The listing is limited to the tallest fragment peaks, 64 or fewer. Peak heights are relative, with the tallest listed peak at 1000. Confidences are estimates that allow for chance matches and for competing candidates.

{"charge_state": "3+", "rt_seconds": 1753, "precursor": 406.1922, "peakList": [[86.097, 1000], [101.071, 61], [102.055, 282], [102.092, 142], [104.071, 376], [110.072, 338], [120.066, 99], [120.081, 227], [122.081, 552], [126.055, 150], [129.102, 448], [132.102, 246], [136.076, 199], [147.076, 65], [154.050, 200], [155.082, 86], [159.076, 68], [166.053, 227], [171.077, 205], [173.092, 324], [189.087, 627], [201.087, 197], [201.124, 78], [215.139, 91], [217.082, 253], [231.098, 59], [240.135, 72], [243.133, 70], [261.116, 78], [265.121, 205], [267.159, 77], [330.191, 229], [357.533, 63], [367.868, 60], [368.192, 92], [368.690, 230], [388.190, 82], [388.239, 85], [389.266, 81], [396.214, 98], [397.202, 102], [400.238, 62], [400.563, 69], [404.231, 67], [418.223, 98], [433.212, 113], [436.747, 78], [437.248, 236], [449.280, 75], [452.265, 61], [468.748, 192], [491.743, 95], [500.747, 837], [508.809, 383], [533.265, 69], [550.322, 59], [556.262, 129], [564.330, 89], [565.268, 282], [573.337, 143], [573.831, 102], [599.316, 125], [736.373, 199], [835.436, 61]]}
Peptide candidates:
1. SEAREIEHVM[+15.9949] - fairly high, 90%
Chemical formula: C49H81N15O19S
Monoisotopic mass: 1215.5554 Da
Mass error: -0.5 ppm
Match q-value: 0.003
Taxon: Homo sapiens
Order not shown by the fragments: A3-H8
Peak identities: 86.097 imm. L/I | 102.055 imm. E | 110.072 imm. H | 166.053 y(1) | 189.087 a(2) | 201.124 y(2)-CH4SO | 217.082 b(2) | 265.121 y(2) | 468.748 y(8)-CH4SO++ | 491.743 y(8)-H2O++ | 500.747 y(8)++ | 556.262 y(9)-H2O++ | 565.268 y(9)++

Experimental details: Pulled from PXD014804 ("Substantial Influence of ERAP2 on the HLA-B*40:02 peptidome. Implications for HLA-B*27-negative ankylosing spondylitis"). Organism(s): Homo sapiens. Recorded for this sample: strain: HMy2.C1R transfected with HLA-B*40:02; material: B lymphoblastoid cells; extract: HLA class I-bound peptides (W6/32 immunoaffinity, acid elution). Enzyme: none (no digestion step). MS/MS on Q Exactive, fragmentation by HCD.